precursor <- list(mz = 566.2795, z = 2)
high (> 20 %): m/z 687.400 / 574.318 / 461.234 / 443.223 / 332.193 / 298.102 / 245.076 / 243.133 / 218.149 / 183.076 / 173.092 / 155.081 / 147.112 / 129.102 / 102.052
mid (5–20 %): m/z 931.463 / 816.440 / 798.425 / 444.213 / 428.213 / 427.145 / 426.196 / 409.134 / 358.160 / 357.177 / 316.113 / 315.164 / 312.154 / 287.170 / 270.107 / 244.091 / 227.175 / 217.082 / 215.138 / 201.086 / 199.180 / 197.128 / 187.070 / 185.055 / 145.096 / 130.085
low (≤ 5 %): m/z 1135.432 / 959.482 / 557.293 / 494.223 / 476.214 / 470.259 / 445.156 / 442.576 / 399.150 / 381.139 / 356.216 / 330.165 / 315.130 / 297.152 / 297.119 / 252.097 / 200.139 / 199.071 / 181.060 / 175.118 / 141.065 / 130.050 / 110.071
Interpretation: EADEIIENAK
Match confidence: 0.99
Other candidates: n/a
Modified residues: none | Elemental formula: C47H78N12O20 | Precursor error: -1.0 ppm | Intensity explained: 76% | Cleavages seen: 8 of 9 | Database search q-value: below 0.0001 | Protein match: Flagellar assembly protein FliH (HMPREF9195_02250, A0AA87TE16) | Protein positions: 74-83 | Measured neutral mass: 1130.544 Da | Stretches of unproven order: E1-A2
Fragment annotation:
147.112 y1+
218.149 y2+
332.193 y3+
461.234 y4+
574.318 y5+
687.400 y6+
816.440 y7+
931.463 y8+
201.086 b2+
316.113 b3+
445.156 b4+
129.102 y1-H2O+
130.085 y1-NH3+
200.139 y2-H2O+
315.164 y3-NH3+
443.223 y4-H2O+
557.293 y5-NH3+
798.425 y7-H2O+
183.076 b2-H2O+
298.102 b3-H2O+
427.145 b4-H2O+
173.092 a2+
187.070 AD internal
199.180 II-CO internal
215.138 EI-CO internal
217.082 DE-CO internal
227.175 II internal
243.133 EI internal
244.091 EN internal
245.076 DE internal
297.119 ENA-H2O internal
315.130 ENA internal
356.216 EII internal
357.177 IEN internal
358.160 DEI internal
428.213 IENA internal
470.259 IIEN internal

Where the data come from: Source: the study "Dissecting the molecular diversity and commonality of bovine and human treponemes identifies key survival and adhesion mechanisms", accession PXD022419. Digestion of the proteins employed trypsin. Acquisition instrument: Q Exactive.